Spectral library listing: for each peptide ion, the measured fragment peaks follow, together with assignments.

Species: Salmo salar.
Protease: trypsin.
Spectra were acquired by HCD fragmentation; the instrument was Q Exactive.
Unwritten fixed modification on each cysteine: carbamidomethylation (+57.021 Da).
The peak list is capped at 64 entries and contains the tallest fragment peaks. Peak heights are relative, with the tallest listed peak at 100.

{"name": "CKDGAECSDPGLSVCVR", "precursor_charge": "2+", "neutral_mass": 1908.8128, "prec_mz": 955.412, "mz": [129.102, 130.064, 133.043, 136.075, 155.081, 168.487, 175.119, 178.065, 181.098, 227.086, 244.093, 271.122, 272.102, 274.187, 289.132, 316.701, 328.211, 329.144, 347.191, 373.137, 382.674, 386.150, 387.136, 404.160, 409.948, 434.217, 504.221, 510.760, 520.444, 532.219, 533.287, 549.034, 620.320, 628.467, 643.250, 645.253, 652.348, 661.260, 753.347, 783.473, 843.519, 887.476, 889.471, 901.392, 946.398, 947.590, 1002.501, 1005.326, 1006.311, 1023.352, 1089.533, 1128.594, 1249.561, 1378.604, 1379.593, 1449.614, 1506.633, 1621.665, 1622.692, 1623.641, 1739.750], "rel": [31, 2, 9, 3, 3, 2, 12, 2, 2, 3, 4, 11, 10, 2, 11, 2, 3, 3, 2, 2, 2, 3, 2, 11, 2, 11, 2, 3, 2, 5, 4, 2, 15, 2, 3, 2, 7, 6, 2, 3, 3, 100, 9, 3, 5, 5, 4, 5, 4, 24, 5, 4, 10, 4, 5, 3, 6, 6, 3, 3, 3], "ann": ["", "", "a1", "", "int. PG", "", "y1", "", "", "", "int. DGA", "b2-H2O", "b2-NH3", "y2", "b2", "", "", "", "", "int. DGAE", "", "b3-H2O", "b3-NH3", "b3", "", "y3", "a5", "", "", "b5", "y4", "", "y5", "", "b6-H2O", "", "", "b6", "", "", "", "y8", "", "", "p-H2O++", "", "y9", "b9-H2O", "b9-NH3", "b9", "y10", "", "y11", "y12", "", "", "", "", "", "", ""]}
Reliability: 99%

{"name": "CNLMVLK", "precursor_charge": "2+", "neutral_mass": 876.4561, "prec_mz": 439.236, "mz": [102.055, 104.054, 110.072, 116.017, 120.081, 129.093, 129.102, 130.086, 133.043, 136.076, 139.050, 144.012, 147.113, 156.077, 159.092, 167.045, 169.134, 173.092, 175.119, 183.113, 184.072, 185.166, 197.129, 200.139, 201.124, 203.121, 213.034, 213.160, 215.138, 217.138, 228.135, 230.060, 231.117, 241.028, 242.187, 245.133, 247.086, 258.055, 260.197, 275.081, 288.202, 326.116, 342.149, 343.145, 344.201, 359.173, 359.266, 360.171, 370.150, 371.138, 388.164, 409.153, 422.208, 426.181, 430.722, 441.216, 490.309, 502.180, 519.205, 603.389, 643.353, 700.401, 717.428, 760.382], "rel": [5, 14, 7, 19, 12, 4, 73, 64, 71, 11, 9, 9, 100, 4, 6, 5, 6, 6, 6, 4, 13, 12, 6, 6, 15, 10, 12, 5, 6, 6, 8, 40, 15, 7, 9, 23, 4, 20, 61, 46, 5, 16, 5, 11, 16, 15, 34, 6, 5, 19, 42, 16, 8, 20, 4, 4, 25, 7, 6, 24, 4, 5, 8, 4], "ann": ["", "Imm-M", "", "", "", "", "y1-H2O", "y1-NH3", "a1", "", "", "", "y1", "", "", "", "", "", "", "", "", "int. VL-CO", "", "int. NL-CO", "", "int. MV-CO", "", "int. VL", "", "int. LM-CO", "int. NL", "", "int. MV", "", "y2-H2O", "int. LM", "a2", "b2-NH3", "y2", "b2", "", "", "", "", "int. LMV", "int. NLM", "y3", "a3", "b3-H2O", "b3-NH3", "b3", "", "", "", "p-NH3++", "", "y4", "b4-NH3", "b4", "y5", "", "y6-NH3", "y6", ""]}
Reliability: 99%

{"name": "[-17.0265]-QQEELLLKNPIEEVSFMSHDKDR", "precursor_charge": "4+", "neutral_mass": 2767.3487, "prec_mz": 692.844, "mz": [102.055, 110.072, 120.081, 129.066, 129.102, 136.076, 147.113, 175.119, 183.149, 187.143, 195.076, 199.181, 201.124, 207.113, 211.145, 212.102, 215.140, 221.128, 226.119, 227.176, 231.098, 240.098, 241.082, 242.186, 243.147, 259.092, 335.666, 352.113, 356.228, 369.141, 372.178, 379.184, 418.240, 444.704, 463.146, 469.232, 469.314, 481.160, 498.183, 518.241, 533.268, 561.754, 563.938, 583.266, 611.269, 611.789, 670.329, 675.808, 676.308, 682.343, 722.323, 724.350, 731.325, 740.328, 757.357, 796.871, 836.388, 837.432, 845.397, 888.400, 902.419, 1035.464, 1079.575, 1122.494], "rel": [16, 9, 36, 30, 100, 34, 10, 57, 55, 16, 11, 14, 13, 11, 16, 21, 11, 11, 10, 12, 12, 75, 23, 19, 16, 68, 9, 18, 18, 36, 16, 14, 25, 12, 12, 11, 12, 11, 63, 16, 13, 51, 19, 9, 56, 17, 17, 17, 17, 10, 9, 32, 27, 84, 37, 14, 13, 15, 49, 23, 23, 15, 32, 26], "ann": ["Imm-E", "Imm-H", "Imm-F", "", "", "", "", "y1", "int. PI-CO", "", "", "int. LL-CO", "", "", "int. PI", "a2", "", "", "", "int. LL", "int. EE-CO", "b2", "int. EE-H2O", "int. LK", "int. KN", "int. EE", "y5++", "b3-NH3", "int. LKN", "b3", "int. EEL", "y6++", "y3", "y7++", "", "int. PIEE", "int. LLKN", "b4-NH3", "b4", "y8++", "y4", "y9++", "y14+++", "", "b5", "", "y5", "y11++", "y11++ iso1", "y17+++", "", "b6", "y12-H2O++", "y12++", "y6", "y13++", "y14-H2O++", "b7", "y14++", "y7", "y15++", "y8", "b9", "y9"]}
Reliability: 99%

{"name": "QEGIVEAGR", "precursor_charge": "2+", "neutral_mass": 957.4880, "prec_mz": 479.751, "mz": [101.071, 110.072, 112.087, 120.081, 129.066, 129.102, 130.086, 136.075, 143.118, 147.113, 158.092, 159.091, 167.081, 171.113, 172.108, 175.119, 189.086, 195.076, 198.168, 201.124, 212.103, 213.087, 215.113, 217.081, 219.112, 220.116, 229.118, 230.113, 232.139, 235.144, 240.098, 241.082, 258.108, 260.197, 263.138, 266.148, 273.137, 279.172, 286.150, 297.120, 298.102, 300.154, 303.177, 315.130, 365.182, 382.208, 383.192, 410.204, 411.188, 414.209, 432.220, 461.741, 470.746, 514.260, 531.288, 545.267, 557.339, 572.300, 638.318, 644.368, 694.259, 701.393, 703.390, 830.432], "rel": [11, 4, 4, 4, 7, 16, 7, 7, 49, 11, 15, 3, 6, 5, 3, 25, 4, 12, 3, 7, 45, 12, 10, 6, 4, 4, 9, 20, 8, 5, 26, 12, 9, 4, 4, 4, 6, 5, 10, 14, 6, 5, 49, 6, 8, 10, 36, 9, 10, 5, 57, 9, 83, 4, 100, 4, 11, 5, 5, 12, 4, 70, 3, 12], "ann": ["a1", "", "Imm-R-NH3", "", "int. AG", "", "", "", "int. GI-CO", "", "y1-NH3", "", "", "int. GI", "", "y1", "", "", "", "int. VE-CO", "", "", "y2-NH3", "", "", "", "int. VE", "a2", "y2", "", "b2-H2O", "b2-NH3", "b2", "", "", "y5++", "", "", "y3-NH3", "b3-H2O", "b3-NH3", "int. EGI", "y3", "b3", "", "", "", "b4-H2O", "b4-NH3", "y4-H2O", "y4", "", "p-H2O++", "y5-NH3", "y5", "", "", "", "b6-H2O", "y6", "", "y7", "", "y8"]}
Reliability: 99%

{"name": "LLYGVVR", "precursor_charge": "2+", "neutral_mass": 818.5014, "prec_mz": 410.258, "mz": [110.072, 112.087, 116.071, 119.050, 120.081, 129.102, 130.087, 136.076, 142.097, 143.118, 147.044, 158.092, 175.119, 187.144, 199.144, 199.180, 199.195, 221.092, 227.175, 249.159, 257.161, 274.187, 275.136, 288.205, 297.174, 320.161, 356.230, 368.177, 373.256, 391.233, 413.253, 430.277, 464.262, 576.310, 593.341, 593.422, 706.426, 709.459], "rel": [1, 1, 2, 2, 3, 3, 1, 24, 3, 3, 1, 3, 20, 4, 1, 71, 2, 5, 18, 4, 9, 3, 1, 1, 2, 7, 2, 2, 3, 1, 2, 29, 3, 4, 100, 2, 12, 1], "ann": ["", "Imm-R-NH3", "", "", "", "", "", "Imm-Y", "", "", "", "y1-NH3", "y1", "", "int. VV", "a2", "", "int. YG", "b2", "", "y2-NH3", "y2", "", "", "y5++", "int. YGV", "y3-NH3", "", "y3", "", "y4-NH3", "y4", "", "y5-NH3", "y5", "", "y6", ""]}
Reliability: 99%